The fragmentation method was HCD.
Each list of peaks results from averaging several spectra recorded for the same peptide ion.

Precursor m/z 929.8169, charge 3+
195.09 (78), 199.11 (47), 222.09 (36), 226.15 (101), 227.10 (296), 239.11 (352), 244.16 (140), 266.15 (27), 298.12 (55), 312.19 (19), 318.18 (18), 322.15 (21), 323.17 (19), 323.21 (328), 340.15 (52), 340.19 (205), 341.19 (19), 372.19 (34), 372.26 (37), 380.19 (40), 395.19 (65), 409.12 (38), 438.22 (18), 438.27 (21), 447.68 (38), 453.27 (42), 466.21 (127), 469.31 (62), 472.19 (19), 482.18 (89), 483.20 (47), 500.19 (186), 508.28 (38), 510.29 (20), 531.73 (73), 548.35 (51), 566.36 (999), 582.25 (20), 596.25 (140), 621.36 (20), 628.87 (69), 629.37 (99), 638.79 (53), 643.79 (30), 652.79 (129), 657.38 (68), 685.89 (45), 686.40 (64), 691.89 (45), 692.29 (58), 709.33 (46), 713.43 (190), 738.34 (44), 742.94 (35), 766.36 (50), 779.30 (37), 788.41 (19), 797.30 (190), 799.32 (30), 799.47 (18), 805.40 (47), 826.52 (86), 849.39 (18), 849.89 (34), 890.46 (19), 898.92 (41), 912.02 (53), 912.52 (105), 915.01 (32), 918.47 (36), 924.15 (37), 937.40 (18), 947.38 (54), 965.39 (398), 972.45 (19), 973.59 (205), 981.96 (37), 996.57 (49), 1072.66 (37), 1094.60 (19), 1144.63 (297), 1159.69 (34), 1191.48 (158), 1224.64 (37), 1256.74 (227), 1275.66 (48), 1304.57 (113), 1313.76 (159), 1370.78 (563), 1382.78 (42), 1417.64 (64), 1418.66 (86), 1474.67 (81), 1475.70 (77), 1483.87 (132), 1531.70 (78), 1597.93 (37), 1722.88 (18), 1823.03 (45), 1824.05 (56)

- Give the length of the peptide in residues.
  Number of residues: 26.

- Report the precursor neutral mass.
  Neutral mass = 3 × (m/z − 1.00728) = 2786.429 Da.

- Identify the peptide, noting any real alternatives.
  THTC(cam)PPCPAPELLGGPSVFLFPPKPK (0.99)

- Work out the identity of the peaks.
  199.11,internal PE-CO
226.15,y2-H2O
227.10,internal PE
239.11,b2
244.16,y2
266.15,internal PAP
298.12,internal PPC
322.15,b3-H2O
323.21,internal PPK
372.26,y3
395.19,internal PAPE
447.68,b8^2+
453.27,internal PELL
466.21,internal PPCPA
469.31,y4
472.19,a4
482.18,b4-H2O
483.20,b9^2+
500.19,b4
508.28,internal PAPEL
510.29,internal PELLG
531.73,b10^2+
566.36,y5
596.25,b11^2+
621.36,internal PAPELL
628.87,y11^2+
629.37,y11^2+ isotope
643.79,b12-H2O^2+
652.79,b12^2+
657.38,y12^2+
685.89,y13^2+
686.40,y13^2+ isotope
709.33,b13^2+
713.43,y6
766.36,b15^2+
779.30,b7-H2O
797.30,b7
826.52,y7
849.39,b17-H2O^2+
849.89,b17-H2O^2+ isotope
898.92,b18-H2O^2+
912.02,y17^2+
912.52,y17^2+ isotope
937.40,a9
947.38,b9-H2O
965.39,b9
972.45,b19-H2O^2+
973.59,y8
1072.66,y9
1144.63,y22^2+
1159.69,y10
1191.48,b11
1224.64,y23^2+
1256.74,y11
1304.57,b12
1313.76,y12
1370.78,y13
1417.64,b13
1418.66,b13 isotope
1474.67,b14
1475.70,b14 isotope
1483.87,y14
1531.70,b15
1823.03,y17
1824.05,y17 isotope

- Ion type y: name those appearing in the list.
  y2, y3, y4, y5, y6, y7, y8, y9, y10, y11, y12, y13, y14, y17, y22 and y23.

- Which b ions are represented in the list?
  b2, b4, b7, b8, b9, b10, b11, b12, b13, b14 and b15.

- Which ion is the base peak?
  Peak m/z 566.36 -> y5: the last 5 residues (PPKPK), charge 1+.

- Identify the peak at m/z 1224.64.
  The peak at m/z 1224.64 comes from y23^2+, that is, the last 23 residues (CPPCPAPELLGGPSVFLFPPKPK), charge 2+.